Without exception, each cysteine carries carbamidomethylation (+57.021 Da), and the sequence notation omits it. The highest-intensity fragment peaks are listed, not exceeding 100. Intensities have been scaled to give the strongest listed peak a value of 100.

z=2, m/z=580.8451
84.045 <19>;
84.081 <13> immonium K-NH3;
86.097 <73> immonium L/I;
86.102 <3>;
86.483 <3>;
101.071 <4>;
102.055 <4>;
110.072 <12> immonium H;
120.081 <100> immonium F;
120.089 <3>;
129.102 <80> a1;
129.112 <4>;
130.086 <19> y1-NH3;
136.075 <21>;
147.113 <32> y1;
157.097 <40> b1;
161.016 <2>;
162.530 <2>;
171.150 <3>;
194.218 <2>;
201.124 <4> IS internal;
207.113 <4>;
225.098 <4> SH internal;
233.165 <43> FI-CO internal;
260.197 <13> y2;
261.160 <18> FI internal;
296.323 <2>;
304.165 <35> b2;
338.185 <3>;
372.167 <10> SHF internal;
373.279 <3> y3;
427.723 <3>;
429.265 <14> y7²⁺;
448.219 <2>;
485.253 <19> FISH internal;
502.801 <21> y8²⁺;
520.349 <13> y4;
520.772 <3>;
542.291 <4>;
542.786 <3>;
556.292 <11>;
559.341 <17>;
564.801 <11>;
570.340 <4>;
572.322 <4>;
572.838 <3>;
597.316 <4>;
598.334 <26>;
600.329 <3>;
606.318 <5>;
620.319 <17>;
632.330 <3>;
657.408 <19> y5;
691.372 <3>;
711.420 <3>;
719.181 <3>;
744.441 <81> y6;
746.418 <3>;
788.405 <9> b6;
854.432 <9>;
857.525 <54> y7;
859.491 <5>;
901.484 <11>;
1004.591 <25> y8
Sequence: [Carbamyl]-LFISHFLLK (0.99)
Modifications: carbamylation on the N-terminus
Order not shown by the fragments: none

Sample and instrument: Sample species: Homo sapiens. The proteins had been digested by trypsin. Frag. method: HCD.